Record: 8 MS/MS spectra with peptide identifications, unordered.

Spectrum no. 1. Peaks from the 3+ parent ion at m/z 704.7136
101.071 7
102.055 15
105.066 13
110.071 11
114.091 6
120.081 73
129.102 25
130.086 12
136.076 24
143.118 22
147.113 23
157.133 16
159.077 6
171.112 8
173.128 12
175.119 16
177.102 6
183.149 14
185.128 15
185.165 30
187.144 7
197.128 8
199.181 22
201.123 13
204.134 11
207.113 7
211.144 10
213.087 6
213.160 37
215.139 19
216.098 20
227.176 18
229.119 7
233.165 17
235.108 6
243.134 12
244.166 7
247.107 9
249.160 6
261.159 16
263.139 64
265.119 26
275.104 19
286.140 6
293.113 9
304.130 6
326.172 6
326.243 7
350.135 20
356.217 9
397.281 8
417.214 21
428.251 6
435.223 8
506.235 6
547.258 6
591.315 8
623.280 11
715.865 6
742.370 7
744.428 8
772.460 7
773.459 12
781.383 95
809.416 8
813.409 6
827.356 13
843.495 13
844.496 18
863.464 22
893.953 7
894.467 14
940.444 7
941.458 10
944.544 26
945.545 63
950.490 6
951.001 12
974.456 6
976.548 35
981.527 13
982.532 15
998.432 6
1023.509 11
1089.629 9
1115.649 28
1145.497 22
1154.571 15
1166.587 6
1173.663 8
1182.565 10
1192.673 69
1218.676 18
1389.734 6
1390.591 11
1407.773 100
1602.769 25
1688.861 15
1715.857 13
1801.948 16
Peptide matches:
- VILAIGDYINVQAHAC[Carbamidomethyl]IGGK (confidence 99%)
Assigned peaks: 101.071 [Q immonium], 110.071 [H immonium], 129.102 [y1-H2O+], 130.086 [y1-NH3+], 136.076 [Y immonium], 147.113 [y1+], 185.165 [a2+], 204.134 [y2+], 213.160 [b2+], 261.159 [y3+], 326.243 [b3+], 397.281 [b4+], 715.865 [y13++], 742.370 [y7+], 813.409 [y8+], 893.953 [y17++], 941.458 [y9+], 950.490 [y18++], 1023.509 [y10-NH3+], 1154.571 [y11+], 1602.769 [y15+], 1715.857 [y16+]

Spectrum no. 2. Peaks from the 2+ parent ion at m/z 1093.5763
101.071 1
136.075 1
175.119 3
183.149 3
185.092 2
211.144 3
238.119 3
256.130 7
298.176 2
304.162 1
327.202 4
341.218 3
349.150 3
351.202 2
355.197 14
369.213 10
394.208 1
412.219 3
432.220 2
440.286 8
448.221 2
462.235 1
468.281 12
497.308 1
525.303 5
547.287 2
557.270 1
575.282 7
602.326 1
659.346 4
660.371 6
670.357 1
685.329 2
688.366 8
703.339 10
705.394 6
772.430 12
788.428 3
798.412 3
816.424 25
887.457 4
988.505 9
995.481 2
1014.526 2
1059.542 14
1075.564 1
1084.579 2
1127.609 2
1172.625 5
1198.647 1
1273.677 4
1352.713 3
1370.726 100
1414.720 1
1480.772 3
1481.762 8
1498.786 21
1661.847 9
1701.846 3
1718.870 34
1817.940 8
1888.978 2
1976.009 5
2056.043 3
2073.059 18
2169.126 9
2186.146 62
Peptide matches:
- IPSAVGYQPTLATDLGGLQER (confidence 99%)
Assigned peaks: 101.071 [Q immonium], 136.075 [Y immonium], 175.119 [y1+], 183.149 [a2+], 185.092 [internal PS], 211.144 [b2+], 238.119 [internal PSA-H2O], 256.130 [internal PSA], 298.176 [b3+], 304.162 [y2+], 341.218 [a4+], 349.150 [internal GYQ], 351.202 [b4-H2O+], 355.197 [internal PSAV], 369.213 [b4+], 412.219 [internal PSAVG], 432.220 [y3+], 440.286 [a5+], 448.221 [internal VGYQ], 468.281 [b5+], 497.308 [a6+], 525.303 [b6+], 575.282 [internal PSAVGY], 602.326 [y5+], 659.346 [y6+], 660.371 [a7+], 670.357 [b7-H2O+], 688.366 [b7+], 772.430 [y7+], 788.428 [a8+], 798.412 [b8-H2O+], 816.424 [b8+], 887.457 [y8+], 988.505 [y9+], 1014.526 [b10+], 1059.542 [y10+], 1084.579 [parent-H2O++], 1127.609 [b11+], 1172.625 [y11+], 1198.647 [b12+], 1273.677 [y12+], 1352.713 [y13-H2O+], 1370.726 [y13+], 1414.720 [b14+], 1480.772 [y14-H2O+], 1481.762 [y14-NH3+], 1498.786 [y14+], 1661.847 [y15+], 1701.846 [y16-NH3+], 1718.870 [y16+], 1817.940 [y17+], 1888.978 [y18+], 1976.009 [y19+], 2056.043 [y20-NH3+], 2073.059 [y20+], 2186.146 [parent+]

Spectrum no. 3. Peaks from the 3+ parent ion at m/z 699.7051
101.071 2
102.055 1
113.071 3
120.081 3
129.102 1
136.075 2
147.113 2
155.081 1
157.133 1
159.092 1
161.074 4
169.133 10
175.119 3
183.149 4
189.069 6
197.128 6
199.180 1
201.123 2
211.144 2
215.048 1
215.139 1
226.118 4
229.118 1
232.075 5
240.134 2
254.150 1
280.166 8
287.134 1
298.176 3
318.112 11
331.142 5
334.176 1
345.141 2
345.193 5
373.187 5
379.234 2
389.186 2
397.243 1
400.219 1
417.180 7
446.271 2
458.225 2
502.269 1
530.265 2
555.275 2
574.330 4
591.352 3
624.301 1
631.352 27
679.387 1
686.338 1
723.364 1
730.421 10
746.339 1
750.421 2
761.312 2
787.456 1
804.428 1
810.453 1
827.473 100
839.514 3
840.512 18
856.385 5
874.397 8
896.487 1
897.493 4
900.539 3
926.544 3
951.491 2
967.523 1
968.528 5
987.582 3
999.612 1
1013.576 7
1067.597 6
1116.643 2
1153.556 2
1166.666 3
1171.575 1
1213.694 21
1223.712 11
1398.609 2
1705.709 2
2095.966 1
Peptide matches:
- GMEVIDTGAPISVPVGGATLGR (confidence 99%)
Assigned peaks: 102.055 [E immonium], 161.074 [a2+], 169.133 [internal VP-CO], 175.119 [y1+], 183.149 [internal PI-CO], 189.069 [b2+], 197.128 [internal VP], 201.123 [internal IS], 211.144 [internal PI], 215.139 [internal TL], 226.118 [internal GAP], 229.118 [internal EV], 254.150 [internal PVG], 280.166 [internal PIS-H2O], 287.134 [internal GGAT], 298.176 [internal PIS], 318.112 [b3+], 345.141 [internal DTGA], 389.186 [a4+], 397.243 [internal PISV], 417.180 [b4+], 446.271 [y4+], 502.269 [a5+], 530.265 [b5+], 574.330 [y6+], 631.352 [y7+], 730.421 [y8+], 746.339 [b7+], 810.453 [y9-NH3+], 827.473 [y9+], 856.385 [b9-H2O+], 874.397 [b9+], 926.544 [y10+], 1013.576 [y11+], 1153.556 [b12-H2O+], 1171.575 [b12+], 1223.712 [y13+]

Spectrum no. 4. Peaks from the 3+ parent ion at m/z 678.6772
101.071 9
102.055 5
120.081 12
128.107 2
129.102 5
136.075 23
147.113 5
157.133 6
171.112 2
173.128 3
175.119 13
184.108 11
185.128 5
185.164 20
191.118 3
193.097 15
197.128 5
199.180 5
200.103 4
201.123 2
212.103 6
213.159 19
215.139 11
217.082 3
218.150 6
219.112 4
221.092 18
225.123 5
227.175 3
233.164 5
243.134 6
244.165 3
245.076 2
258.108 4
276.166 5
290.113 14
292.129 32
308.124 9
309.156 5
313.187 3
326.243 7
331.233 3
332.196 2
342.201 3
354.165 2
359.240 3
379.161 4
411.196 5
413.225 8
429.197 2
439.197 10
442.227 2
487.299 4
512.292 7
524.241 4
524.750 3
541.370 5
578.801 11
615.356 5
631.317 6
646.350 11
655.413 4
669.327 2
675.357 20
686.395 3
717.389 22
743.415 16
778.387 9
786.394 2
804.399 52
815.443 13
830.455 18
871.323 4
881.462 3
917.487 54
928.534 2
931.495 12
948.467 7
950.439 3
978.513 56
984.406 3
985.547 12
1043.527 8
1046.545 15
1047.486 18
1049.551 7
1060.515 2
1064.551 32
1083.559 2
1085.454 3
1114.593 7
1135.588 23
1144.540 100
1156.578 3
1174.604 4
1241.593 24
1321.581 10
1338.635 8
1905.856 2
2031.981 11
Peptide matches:
- VIILDEADSM[Oxidation]TSGAQQALR (confidence 90%)
Assigned peaks: 101.071 [Q immonium], 102.055 [E immonium], 175.119 [y1+], 185.164 [a2+], 213.159 [b2+], 326.243 [b3+], 359.240 [y3+], 487.299 [y4+], 615.356 [y5+], 686.395 [y6+], 743.415 [y7+], 830.455 [y8+], 931.495 [y9+], 1060.515 [y10-H2O+]

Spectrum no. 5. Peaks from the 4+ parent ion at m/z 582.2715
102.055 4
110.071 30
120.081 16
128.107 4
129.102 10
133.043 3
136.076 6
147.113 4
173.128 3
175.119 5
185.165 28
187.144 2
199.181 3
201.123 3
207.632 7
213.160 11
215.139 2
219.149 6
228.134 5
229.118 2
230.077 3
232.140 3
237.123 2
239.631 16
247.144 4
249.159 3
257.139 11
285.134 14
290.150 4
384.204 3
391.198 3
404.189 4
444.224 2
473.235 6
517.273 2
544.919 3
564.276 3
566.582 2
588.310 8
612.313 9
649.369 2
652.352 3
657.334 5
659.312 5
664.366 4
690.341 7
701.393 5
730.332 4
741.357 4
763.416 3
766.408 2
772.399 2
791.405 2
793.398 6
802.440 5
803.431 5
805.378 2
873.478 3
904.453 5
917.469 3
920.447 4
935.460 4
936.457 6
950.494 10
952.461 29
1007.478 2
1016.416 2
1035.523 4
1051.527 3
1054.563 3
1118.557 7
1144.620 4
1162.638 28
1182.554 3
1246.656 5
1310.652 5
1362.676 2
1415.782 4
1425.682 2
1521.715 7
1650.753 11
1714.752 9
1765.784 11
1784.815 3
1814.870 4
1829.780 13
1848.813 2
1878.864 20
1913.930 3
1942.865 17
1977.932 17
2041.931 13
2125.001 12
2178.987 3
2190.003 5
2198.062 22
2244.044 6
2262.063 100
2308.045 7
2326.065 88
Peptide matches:
- HFVLDEC[Carbamidomethyl]DKM[Oxidation]LESLDM[Oxidation]RR (confidence 99%)
Assigned peaks: 102.055 [E immonium], 110.071 [H immonium], 120.081 [F immonium], 133.043 [C(cam) immonium], 175.119 [y1+], 207.632 [y3-CH4SO++], 239.631 [y3++], 257.139 [a2+], 285.134 [b2+], 384.204 [b3+], 612.313 [b5+], 730.332 [y17+++], 741.357 [b6+], 793.398 [y6+], 1016.416 [b8+], 1035.523 [y8+], 1118.557 [y9-CH4SO+], 1182.554 [y9+], 1246.656 [y10-CH4SO+], 1310.652 [y10+], 1425.682 [y11+], 1521.715 [y12-CH4SO+], 1650.753 [y13-CH4SO+], 1714.752 [y13+], 1765.784 [y14-CH4SO+], 1784.815 [b15-CH4SO+], 1829.780 [y14+], 1848.813 [b15+], 1878.864 [y15-CH4SO+], 1942.865 [y15+], 1977.932 [y16-CH4SO+], 2041.931 [y16+], 2125.001 [y17-CH4SO+], 2326.065 [parent+]

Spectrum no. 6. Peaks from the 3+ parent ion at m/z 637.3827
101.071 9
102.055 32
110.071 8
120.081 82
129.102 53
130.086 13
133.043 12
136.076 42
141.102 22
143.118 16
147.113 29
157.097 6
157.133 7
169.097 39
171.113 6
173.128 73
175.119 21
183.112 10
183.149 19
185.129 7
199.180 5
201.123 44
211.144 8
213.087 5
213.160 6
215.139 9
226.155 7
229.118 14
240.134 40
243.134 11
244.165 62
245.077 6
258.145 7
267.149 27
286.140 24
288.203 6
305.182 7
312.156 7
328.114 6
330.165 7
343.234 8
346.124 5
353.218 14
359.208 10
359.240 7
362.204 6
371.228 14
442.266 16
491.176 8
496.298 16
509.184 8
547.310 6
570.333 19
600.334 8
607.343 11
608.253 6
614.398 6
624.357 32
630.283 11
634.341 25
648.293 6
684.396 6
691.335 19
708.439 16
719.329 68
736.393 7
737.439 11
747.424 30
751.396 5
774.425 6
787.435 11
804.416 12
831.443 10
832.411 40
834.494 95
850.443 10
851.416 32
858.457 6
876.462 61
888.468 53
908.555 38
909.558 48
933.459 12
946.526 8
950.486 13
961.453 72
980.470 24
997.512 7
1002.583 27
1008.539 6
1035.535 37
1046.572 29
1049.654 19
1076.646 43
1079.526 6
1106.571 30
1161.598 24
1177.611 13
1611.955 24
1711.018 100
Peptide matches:
- SIVLRPLEPAPIQHLAR (confidence 99%)
Assigned peaks: 101.071 [Q immonium], 102.055 [E immonium], 110.071 [H immonium], 173.128 [a2+], 175.119 [y1+], 183.112 [b2-H2O+], 201.123 [b2+], 359.240 [y3+], 496.298 [y4+], 624.357 [y5+], 737.439 [y6+], 834.494 [y7+], 908.555 [b8+], 1002.583 [y9+], 1076.646 [b10+]

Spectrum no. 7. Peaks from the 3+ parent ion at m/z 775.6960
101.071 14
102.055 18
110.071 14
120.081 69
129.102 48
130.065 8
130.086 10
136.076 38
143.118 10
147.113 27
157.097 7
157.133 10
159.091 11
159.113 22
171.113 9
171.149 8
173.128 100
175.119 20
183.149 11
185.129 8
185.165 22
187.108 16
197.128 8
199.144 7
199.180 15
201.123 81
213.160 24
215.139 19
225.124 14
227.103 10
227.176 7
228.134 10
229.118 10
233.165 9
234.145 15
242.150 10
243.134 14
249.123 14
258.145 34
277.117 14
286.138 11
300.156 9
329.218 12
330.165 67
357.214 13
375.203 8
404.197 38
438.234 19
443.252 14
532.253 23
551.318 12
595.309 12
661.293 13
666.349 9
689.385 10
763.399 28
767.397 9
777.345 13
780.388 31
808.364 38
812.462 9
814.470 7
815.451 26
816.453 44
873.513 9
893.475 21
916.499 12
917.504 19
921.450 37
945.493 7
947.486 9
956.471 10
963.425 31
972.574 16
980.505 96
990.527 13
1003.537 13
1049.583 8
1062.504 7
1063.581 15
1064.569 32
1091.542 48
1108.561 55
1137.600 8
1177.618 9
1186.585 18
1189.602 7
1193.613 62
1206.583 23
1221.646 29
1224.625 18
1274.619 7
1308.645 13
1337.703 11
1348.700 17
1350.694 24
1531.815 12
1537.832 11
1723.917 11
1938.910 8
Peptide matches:
- SVEEASNAM[Oxidation]ALDGIIFEGAPC[Carbamidomethyl]K (confidence 90%)
Assigned peaks: 102.055 [E immonium], 120.081 [F immonium], 129.102 [y1-H2O+], 130.086 [y1-NH3+], 147.113 [y1+], 159.113 [a2+], 187.108 [b2+], 404.197 [y3+], 532.253 [y5+], 661.293 [y6+], 808.364 [y7+], 921.450 [y8+], 1091.542 [y10+], 1206.583 [y11+]

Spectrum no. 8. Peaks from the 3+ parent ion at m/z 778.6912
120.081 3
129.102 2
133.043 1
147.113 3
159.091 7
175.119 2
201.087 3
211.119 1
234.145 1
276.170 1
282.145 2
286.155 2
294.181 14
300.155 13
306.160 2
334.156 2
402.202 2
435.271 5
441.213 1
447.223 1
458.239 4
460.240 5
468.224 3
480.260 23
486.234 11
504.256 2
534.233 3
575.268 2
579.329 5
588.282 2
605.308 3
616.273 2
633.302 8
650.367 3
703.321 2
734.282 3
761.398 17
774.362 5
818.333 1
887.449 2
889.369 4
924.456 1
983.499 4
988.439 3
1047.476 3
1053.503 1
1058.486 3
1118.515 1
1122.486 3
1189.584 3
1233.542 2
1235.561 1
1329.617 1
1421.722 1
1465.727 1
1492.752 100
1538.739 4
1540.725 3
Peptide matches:
- LC[Carbamidomethyl]DQVSDAVLDAC[Carbamidomethyl]LAQDPESK (confidence 90%)
Assigned peaks: 129.102 [y1-H2O+], 133.043 [C(cam) immonium], 147.113 [y1+], 234.145 [y2+], 460.240 [y4+], 575.268 [y5+], 588.282 [a5+], 616.273 [b5+], 774.362 [y7+], 818.333 [b7+], 887.449 [y8+], 889.369 [b8+], 988.439 [b9+], 1047.476 [y9+], 1118.515 [y10+], 1233.542 [y11+]

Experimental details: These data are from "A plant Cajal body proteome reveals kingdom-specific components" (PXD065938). Sample origin: Nicotiana benthamiana. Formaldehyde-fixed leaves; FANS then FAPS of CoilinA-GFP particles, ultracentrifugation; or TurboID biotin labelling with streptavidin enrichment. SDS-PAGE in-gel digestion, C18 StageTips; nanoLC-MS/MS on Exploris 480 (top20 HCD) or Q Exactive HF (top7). The sample was digested using trypsin. Where isotope peaks gave a fragment's charge, it was converted to its singly charged m/z.